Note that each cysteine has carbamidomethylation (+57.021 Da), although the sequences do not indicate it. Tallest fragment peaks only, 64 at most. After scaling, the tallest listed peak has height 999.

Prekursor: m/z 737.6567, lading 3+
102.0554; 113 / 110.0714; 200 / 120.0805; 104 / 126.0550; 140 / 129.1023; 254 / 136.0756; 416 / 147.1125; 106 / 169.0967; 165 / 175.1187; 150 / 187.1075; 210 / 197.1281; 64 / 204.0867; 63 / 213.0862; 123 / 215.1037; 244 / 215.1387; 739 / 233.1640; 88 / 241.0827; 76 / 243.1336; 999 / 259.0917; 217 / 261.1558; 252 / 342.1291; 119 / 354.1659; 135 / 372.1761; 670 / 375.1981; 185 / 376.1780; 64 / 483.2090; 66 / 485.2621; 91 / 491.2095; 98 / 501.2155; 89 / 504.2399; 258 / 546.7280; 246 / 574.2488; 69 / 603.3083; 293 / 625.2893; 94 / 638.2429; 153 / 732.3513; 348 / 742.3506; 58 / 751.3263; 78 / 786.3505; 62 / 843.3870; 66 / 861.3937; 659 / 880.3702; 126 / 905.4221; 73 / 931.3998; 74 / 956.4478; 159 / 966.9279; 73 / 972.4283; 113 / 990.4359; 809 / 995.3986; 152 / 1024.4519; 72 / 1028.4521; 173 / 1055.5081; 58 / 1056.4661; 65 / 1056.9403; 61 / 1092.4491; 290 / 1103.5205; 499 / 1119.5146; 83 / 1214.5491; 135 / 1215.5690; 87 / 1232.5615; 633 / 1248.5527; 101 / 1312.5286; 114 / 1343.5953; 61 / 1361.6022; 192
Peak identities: y1 +K = 147.11; y2 +N = 261.16; y3 +D = 376.18; y4 +D = 491.21; y5 +M(+15.99) = 638.24; y6 +L = 751.33; y7 +E = 880.37; y8 +D = 995.40; y9 +P = 1092.45; y9^2 = 546.73; y11 +GY = 1312.53; b2 +VD = 215.10; b7 = 786.35; b9 +IG = 956.45; b10 +Y = 1119.51; y1-H2O = 129.10; y5-CH4SO = 574.25; y8-CH4SO = 931.40; y9-CH4SO = 1028.45; b10-CH4SO = 1055.51; a2 = 187.11; internal PDE = 342.13; imm(E) = 102.06; imm(H) = 110.07; imm(Y) = 136.08
Ranked matches:
* VDSM(+15.99)VTHIGYPDELM(+15.99)DDNK - 0.99
Modifications: oxidation on M4 and oxidation on M15 | Chemical formula: C92H143N23O36S2 | Backbone bonds with an ion: 13 of 18 | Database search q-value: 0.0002 | Precursor neutral mass: 2209.948 Da | Order not shown by the fragments: V1-D2, S3-H7

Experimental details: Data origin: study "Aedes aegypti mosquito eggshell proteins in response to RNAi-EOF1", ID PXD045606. The sample material stems from Aedes aegypti aegypti. Conditions of this sample: material: eggshell from mature ovarian follicles; extract: 6 M guanidine hydrochloride extraction, gel band; time: 4 days after blood meal. The enzyme used for digestion was trypsin. Spectra from Q Exactive Plus.